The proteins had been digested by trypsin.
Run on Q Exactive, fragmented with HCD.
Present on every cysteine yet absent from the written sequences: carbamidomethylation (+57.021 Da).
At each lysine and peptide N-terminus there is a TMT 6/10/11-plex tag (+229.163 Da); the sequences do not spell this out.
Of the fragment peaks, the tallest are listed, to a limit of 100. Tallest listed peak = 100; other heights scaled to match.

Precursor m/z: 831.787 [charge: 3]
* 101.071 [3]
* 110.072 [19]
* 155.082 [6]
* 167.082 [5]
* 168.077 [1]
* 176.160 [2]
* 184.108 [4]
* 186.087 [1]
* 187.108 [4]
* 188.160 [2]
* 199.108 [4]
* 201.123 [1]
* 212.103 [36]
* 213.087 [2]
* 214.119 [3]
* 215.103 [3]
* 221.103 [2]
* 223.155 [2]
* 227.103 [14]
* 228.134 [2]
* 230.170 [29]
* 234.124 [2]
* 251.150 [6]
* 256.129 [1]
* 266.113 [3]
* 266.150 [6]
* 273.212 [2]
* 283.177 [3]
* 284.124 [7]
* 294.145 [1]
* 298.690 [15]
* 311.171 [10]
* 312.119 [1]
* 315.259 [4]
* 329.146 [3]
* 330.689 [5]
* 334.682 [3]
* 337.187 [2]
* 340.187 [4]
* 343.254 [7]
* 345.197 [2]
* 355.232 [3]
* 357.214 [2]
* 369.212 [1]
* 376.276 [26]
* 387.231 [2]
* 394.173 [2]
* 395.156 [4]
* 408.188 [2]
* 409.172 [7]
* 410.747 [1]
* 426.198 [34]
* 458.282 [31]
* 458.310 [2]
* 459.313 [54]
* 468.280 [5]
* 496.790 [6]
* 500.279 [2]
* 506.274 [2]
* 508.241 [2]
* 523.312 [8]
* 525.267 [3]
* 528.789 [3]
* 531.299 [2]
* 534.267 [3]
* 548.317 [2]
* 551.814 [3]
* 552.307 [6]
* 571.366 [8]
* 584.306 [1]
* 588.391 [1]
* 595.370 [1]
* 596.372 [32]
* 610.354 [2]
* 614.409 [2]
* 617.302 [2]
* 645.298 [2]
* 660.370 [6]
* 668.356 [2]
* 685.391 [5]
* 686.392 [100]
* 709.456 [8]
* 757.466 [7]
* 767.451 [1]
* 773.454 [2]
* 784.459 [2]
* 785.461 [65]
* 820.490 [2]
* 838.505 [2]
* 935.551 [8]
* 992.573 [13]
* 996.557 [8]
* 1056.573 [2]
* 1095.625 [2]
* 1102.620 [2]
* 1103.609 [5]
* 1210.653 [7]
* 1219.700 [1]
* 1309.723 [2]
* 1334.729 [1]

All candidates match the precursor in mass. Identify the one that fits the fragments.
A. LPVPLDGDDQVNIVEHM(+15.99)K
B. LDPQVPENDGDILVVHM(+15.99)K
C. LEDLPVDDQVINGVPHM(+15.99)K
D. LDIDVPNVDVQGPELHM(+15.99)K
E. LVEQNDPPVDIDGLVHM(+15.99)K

Option D, LDIDVPNVDVQGPELHM(+15.99)K. Looking at matched b and y ions, we get 5 for A, 7 for B, 5 for C, 18 for D and 7 for E.

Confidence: high, 99%
Fragment ions:
686.392  b4
785.461  b5
459.313  y2-CH4SO
212.103  internal PN
426.198  internal DVPN
596.372  y3-CH4SO
458.282  b2
230.170  tag ion
376.276  y1
110.072  imm. H
298.690  y3-CH4SO²⁺
227.103  internal PE
992.573  y7-CH4SO
311.171  internal VPN
709.456  y4-CH4SO
935.551  y6-CH4SO
996.557  b7
523.312  y2
571.366  b3
343.254  b1
284.124  internal GPE
1210.653  b9
757.466  a5
496.790  y7-CH4SO²⁺
660.370  y3
251.150  internal LH
155.082  internal GP
330.689  y3²⁺
468.280  y6-CH4SO²⁺
315.259  a1
187.108  internal DV-CO
184.108  internal PN-CO
340.187  internal PEL
199.108  internal PE-CO
525.267  internal PNVDV
355.232  y4-CH4SO²⁺
266.113  internal GPE-H2O
214.119  internal NV
215.103  internal DV
329.146  internal NVD
101.071  imm. Q
528.789  y7²⁺
500.279  y6²⁺
1056.573  y7
223.155  internal LH-CO
387.231  y4²⁺
228.134  internal VQ
773.454  y4
1095.625  b8
1309.723  b10
767.451  b5-H2O
584.306  y8-NH3²⁺
186.087  internal QG
1219.700  y9-CH4SO
1334.729  y10-CH4SO